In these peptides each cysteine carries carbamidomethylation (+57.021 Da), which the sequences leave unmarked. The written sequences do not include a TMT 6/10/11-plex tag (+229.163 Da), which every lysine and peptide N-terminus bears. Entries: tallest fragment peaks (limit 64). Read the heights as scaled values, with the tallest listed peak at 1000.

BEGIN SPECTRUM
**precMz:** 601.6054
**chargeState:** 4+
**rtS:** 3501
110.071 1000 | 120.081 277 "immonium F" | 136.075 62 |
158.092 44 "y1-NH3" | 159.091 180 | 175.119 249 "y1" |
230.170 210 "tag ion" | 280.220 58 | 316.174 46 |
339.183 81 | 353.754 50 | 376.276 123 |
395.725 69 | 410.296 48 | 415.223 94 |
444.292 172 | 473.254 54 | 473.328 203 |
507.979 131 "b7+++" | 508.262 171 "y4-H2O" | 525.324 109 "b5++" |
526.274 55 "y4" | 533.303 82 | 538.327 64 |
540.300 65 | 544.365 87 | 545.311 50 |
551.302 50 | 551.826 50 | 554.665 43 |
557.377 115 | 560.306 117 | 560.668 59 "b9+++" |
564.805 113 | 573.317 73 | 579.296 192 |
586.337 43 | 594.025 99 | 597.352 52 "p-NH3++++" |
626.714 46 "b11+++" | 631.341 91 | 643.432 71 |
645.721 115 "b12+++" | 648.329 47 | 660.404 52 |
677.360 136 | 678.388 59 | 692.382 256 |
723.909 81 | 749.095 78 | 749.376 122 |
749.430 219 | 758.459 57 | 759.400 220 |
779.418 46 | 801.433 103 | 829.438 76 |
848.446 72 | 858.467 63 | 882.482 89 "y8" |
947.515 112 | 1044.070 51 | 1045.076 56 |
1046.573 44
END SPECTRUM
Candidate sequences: {"KFISDKDASVVGFFR": "90%"}
Modifications: only the fixed ones; Monoisotopic mass: 2402.3931 Da; Bonds covered: 6 of 14; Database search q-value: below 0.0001; Protein match: Protein disulfide-isomerase A3 (Pdia3, P27773); Location: 147-161; Measured neutral mass: 2402.392 Da
Another precursor seems to contribute: AMGAAQVVVTDLSASR, 3+, precursor 602.33. Ions: y5 533.303, b4 560.306, b5 631.341, y6 648.329, y7 749.376, b6 759.400, y8 848.446, b7 858.467, y9 947.515

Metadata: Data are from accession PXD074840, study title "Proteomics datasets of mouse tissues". The sample is from Mus musculus. Recorded for this sample: strain: C57BL/6N; sex: male and female mixed in TMT set. The proteins were cleaved with trypsin. The instrument in this experiment was Orbitrap Exploris 240; ions were fragmented by HCD.